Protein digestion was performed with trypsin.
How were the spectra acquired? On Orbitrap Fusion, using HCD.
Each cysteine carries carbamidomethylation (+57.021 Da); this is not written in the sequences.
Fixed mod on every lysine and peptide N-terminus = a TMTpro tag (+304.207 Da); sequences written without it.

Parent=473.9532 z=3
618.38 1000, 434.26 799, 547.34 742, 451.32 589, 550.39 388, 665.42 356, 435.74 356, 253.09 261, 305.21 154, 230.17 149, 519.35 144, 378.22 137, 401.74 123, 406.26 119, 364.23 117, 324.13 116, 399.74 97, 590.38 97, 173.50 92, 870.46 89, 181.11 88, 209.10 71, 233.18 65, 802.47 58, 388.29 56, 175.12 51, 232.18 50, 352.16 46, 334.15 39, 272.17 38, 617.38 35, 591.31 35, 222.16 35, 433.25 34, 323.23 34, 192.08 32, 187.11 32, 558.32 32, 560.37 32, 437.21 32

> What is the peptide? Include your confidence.
#1 EIAHDVK - confident

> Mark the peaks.
b3	618.38
b1	434.26
b2	547.34
y1	451.32
y2	550.39
y3	665.42
b5^2+	435.74
HD internal	253.09
intact tag	305.21
a2	519.35
b4^2+	378.22
y4^2+	401.74
a1	406.26
AHD internal	324.13
a3	590.38
b5	870.46
AH-CO internal	181.11
AH internal	209.10
y4	802.47
HDV internal	352.16
IAHD internal	437.21

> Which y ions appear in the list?
y1, y2, y3 and y4.